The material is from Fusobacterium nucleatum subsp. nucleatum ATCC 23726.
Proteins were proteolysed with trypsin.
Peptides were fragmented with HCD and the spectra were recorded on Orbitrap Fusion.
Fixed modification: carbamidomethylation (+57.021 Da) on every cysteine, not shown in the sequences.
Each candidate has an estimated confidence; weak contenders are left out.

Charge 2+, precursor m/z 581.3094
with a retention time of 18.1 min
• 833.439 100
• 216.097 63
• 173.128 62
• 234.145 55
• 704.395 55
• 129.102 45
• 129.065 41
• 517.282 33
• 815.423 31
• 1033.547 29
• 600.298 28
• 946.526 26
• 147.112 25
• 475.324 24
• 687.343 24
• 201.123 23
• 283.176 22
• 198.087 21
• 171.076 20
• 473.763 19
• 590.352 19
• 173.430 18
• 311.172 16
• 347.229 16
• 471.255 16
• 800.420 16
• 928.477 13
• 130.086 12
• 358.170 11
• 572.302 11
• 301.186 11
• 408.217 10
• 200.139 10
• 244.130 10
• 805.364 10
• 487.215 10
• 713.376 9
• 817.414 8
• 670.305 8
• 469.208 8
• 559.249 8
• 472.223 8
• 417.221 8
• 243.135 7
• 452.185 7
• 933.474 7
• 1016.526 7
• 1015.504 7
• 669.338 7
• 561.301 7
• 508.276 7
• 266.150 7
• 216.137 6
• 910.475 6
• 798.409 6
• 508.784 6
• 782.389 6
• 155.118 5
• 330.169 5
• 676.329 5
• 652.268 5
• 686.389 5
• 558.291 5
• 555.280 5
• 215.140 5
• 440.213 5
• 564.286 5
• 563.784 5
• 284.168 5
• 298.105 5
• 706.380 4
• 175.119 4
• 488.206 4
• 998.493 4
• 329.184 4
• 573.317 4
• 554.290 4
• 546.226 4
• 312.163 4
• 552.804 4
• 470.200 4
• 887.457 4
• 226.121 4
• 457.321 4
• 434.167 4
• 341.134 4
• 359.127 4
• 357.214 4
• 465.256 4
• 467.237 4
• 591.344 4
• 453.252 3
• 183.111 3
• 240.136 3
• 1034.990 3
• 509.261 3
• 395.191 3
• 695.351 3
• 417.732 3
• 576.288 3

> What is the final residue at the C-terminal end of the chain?
K, that is, lysine.

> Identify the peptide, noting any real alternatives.
GASLENDKISK, 99%

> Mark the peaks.
147.112 y1; 234.145 y2; 347.229 y3; 475.324 y4; 590.352 y5; 704.395 y6; 833.439 y7; 417.221 y7^2; 946.526 y8; 473.763 y8^2; 1033.547 y9; 517.282 y9^2; 552.804 y10^2; 129.065 b2; 216.097 b3; 329.184 b4; 928.477 b9; 1015.504 b10; 129.102 y1-H2O; 130.086 y1-NH3; 216.137 y2-H2O; 457.321 y4-H2O; 573.317 y5-NH3; 686.389 y6-H2O; 815.423 y7-H2O; 408.217 y7-H2O^2; 465.256 y8-NH3^2; 1016.526 y9-NH3; 508.276 y9-H2O^2; 198.087 b3-H2O; 311.172 b4-H2O; 440.213 b5-H2O; 910.475 b9-H2O; 998.493 b10-NH3; 301.186 a4; 572.302 parent-H2O^2; 173.128 internal SL-CO; 201.123 internal SL; 215.140 internal LE-CO; 243.135 internal LE; 244.130 internal DK; 357.214 internal DKI; 358.170 internal NDK; 471.255 internal NDKI; 487.215 internal ENDK

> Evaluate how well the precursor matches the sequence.
We calculate m/z 581.3091, so the error is +0.5 ppm.

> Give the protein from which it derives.
Fructose-1,6-bisphosphatase (glpX, D5RCD7), residues 250 to 260.

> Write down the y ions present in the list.
y1, y2, y3, y4, y5, y6, y7, y8, y9 and y10.

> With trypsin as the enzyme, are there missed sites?
Missed after K8; count 1.